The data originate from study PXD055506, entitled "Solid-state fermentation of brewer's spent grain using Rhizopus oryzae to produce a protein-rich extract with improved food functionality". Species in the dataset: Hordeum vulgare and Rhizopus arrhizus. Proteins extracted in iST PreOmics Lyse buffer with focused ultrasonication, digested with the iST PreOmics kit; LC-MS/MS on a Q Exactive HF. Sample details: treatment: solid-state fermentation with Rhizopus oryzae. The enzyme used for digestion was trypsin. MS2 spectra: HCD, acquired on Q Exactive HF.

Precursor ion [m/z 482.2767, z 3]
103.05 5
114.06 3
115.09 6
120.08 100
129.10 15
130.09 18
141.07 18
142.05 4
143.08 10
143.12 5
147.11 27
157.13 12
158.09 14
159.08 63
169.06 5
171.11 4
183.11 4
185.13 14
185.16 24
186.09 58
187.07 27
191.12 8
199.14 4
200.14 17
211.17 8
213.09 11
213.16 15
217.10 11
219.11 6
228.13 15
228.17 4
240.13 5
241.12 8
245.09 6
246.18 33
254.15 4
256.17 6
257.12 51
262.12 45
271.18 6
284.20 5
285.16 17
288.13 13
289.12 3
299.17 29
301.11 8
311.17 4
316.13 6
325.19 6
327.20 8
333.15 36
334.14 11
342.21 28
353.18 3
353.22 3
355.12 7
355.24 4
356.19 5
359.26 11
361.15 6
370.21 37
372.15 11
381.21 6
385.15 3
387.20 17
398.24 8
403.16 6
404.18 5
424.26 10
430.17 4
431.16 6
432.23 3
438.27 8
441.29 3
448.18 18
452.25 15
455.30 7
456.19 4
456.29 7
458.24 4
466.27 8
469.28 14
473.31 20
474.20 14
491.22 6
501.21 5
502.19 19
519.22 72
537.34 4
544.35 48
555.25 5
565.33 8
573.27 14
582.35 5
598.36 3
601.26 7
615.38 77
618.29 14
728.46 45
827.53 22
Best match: DAFNAVVLAANIVK (99%)
Mods: none
Formula: C66H109N17O19
Precursor mass error: -0.2 ppm
Bond coverage: 12 of 13
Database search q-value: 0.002
Observed mass: 1443.808 Da
Order not fixed by the main ion series: D1-A2
Interpreted peaks:
imm(F) 120.08
y6 615.38
b5 519.22
a2 159.08
NA internal 186.09
AAN internal 257.12
y5 544.35
FN internal 262.12
y7 728.46
LAAN internal 370.21
AFN internal 333.15
y2 246.18
ANI internal 299.17
y1 147.11
b2 187.07
VL-CO internal 185.16
y8 827.53
y4 473.31
b5-NH3 502.19
b4 448.18
y1-NH3 130.09
NI-CO internal 200.14
NAV internal 285.16
y1-H2O 129.10
NI internal 228.13
VL internal 213.16
b6 618.29
LA internal 185.13
NA-CO internal 158.09
LA-CO internal 157.13
y3 359.26
b3 334.14
AA internal 143.08
ANIV internal 398.24
AF-CO internal 191.12
NIV internal 327.20
y9-NH3(2+) 455.30
b6-NH3 601.26
y4-NH3 456.29
b4-NH3 431.16
b3-H2O 316.13
a5 491.22
AA-CO internal 115.09
AF internal 219.11
LAA internal 256.17
b5-H2O 501.21
VLA internal 284.20
AV-CO internal 143.12
b2-H2O 169.06
AV internal 171.11
y2-H2O 228.17
VV internal 199.14
VLAA internal 355.24
b4-H2O 430.17
y6-NH3 598.36